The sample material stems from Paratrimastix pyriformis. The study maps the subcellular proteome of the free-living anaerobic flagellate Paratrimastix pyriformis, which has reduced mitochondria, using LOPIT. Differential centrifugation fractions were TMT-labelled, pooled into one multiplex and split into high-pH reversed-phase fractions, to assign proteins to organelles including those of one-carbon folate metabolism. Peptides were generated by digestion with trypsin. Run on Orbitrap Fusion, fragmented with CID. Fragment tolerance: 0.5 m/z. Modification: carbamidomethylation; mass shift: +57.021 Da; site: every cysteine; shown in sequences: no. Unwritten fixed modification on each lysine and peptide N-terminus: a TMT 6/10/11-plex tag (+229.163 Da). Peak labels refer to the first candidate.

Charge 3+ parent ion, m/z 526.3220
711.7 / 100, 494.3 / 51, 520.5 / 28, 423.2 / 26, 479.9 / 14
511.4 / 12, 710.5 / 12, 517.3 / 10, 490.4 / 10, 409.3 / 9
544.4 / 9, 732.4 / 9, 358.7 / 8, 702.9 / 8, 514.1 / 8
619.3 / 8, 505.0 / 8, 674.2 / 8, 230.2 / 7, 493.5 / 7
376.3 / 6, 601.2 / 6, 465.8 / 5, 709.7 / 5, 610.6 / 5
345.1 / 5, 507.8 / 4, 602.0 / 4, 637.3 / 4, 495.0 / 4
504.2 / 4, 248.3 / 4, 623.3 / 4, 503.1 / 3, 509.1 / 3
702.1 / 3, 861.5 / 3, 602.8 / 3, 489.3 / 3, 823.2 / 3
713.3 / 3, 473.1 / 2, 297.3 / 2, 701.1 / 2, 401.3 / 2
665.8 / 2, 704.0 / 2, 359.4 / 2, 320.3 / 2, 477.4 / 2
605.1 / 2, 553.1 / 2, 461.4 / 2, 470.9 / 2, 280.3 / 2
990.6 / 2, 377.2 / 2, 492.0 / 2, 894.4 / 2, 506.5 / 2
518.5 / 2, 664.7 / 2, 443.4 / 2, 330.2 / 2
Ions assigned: y1 +K = 376.3; y2 +N = 490.4; y3 +E = 619.3; y4 +I = 732.4; y5 +E = 861.5; y6 +E = 990.6; b2 2+ +KE = 358.7; b3 2+ +E = 423.2; b4 2+ +I = 479.9; b5 2+ +E = 544.4; precursor-H2O 3+ = 520.5; y1 M+1 = 377.2
Peptide: KEEIENK
Estimated probability: 99%
Next best: none in contention
Formula: C61[13C]12H124N13[15N]3O21
Explained intensity: 26%